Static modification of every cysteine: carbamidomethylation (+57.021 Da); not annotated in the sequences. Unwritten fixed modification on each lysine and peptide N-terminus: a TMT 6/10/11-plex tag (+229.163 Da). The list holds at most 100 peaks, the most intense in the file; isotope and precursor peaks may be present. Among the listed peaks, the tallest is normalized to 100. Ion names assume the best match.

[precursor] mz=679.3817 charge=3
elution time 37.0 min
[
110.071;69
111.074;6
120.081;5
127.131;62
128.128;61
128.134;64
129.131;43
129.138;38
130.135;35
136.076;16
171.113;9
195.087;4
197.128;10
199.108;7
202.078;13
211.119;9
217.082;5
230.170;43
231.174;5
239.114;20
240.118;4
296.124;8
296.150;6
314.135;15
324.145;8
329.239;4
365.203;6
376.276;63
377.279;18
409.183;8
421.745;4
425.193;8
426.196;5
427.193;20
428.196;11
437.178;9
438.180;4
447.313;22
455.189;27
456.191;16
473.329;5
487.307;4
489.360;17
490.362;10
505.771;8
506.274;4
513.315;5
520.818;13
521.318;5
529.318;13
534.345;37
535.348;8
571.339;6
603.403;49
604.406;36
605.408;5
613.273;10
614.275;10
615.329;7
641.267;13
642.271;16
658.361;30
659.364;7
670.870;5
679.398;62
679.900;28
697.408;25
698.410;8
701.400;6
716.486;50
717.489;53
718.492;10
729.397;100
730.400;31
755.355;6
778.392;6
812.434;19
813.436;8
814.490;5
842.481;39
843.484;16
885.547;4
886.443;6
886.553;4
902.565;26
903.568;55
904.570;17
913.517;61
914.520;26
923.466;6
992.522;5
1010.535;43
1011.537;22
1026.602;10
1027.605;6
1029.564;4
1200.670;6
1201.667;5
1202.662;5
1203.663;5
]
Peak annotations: 729.397 -> b(5), 128.134 -> reporter, 376.276 -> y(1), 127.131 -> reporter, 679.398 -> y(4)-H2O, 128.128 -> reporter, 913.517 -> b(7), 129.131 -> reporter, 230.170 -> intact tag, 1010.535 -> y(7), 842.481 -> b(6), 129.138 -> reporter, 534.345 -> y(3), 130.135 -> reporter, 730.400 -> b(5) M+1, 658.361 -> b(4), 914.520 -> b(7) M+1, 697.408 -> y(4), 447.313 -> y(2), 1011.537 -> y(7) M+1, 812.434 -> y(5), 377.279 -> y(1) M+1, 136.076 -> imm(Y), 843.484 -> b(6) M+1, 314.135 -> int PTD, 529.318 -> b(3), 1026.602 -> b(8), 505.771 -> y(7)^2+, 296.124 -> int PTD-H2O, 698.410 -> y(4) M+1, 813.436 -> y(5) M+1, 535.348 -> y(3) M+1, 659.364 -> b(4) M+1, 701.400 -> a(5), 1027.605 -> b(8) M+1, 992.522 -> y(7)-H2O, 231.174 -> intact tag M+1, 814.490 -> a(6), 506.274 -> y(7)^2+ M+1
Possible sequences:
1. ALDEAIALPTDYSAK [almost certain, 99%]
Calculated mass: 2035.1243 Da | Share of listed intensity explained: 57% | Cleavages seen: 11 of 14 | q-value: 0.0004 | Observed mass: 2035.123 Da | Specificity: one end was not made by the enzyme

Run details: Sample origin: Chryseobacterium sp. P567. A doxycycline-degrading bacterium, Chryseobacterium sp. WX1, was studied to understand the molecular basis of doxycycline degradation. Cells were grown in triplicate in degradation medium with or without doxycycline (50 mg/L) for 24 h, and proteomes were compared by TMT-labelled quantitative proteomics, with the pooled TMT sample fractionated into 14 runs. Sample conditions: strain: WX1; material: cells; time: 24 h; medium: doxycycline degradation medium. Proteolysis was carried out with trypsin. The spectra come from Orbitrap Exploris 480, and fragmentation was by HCD.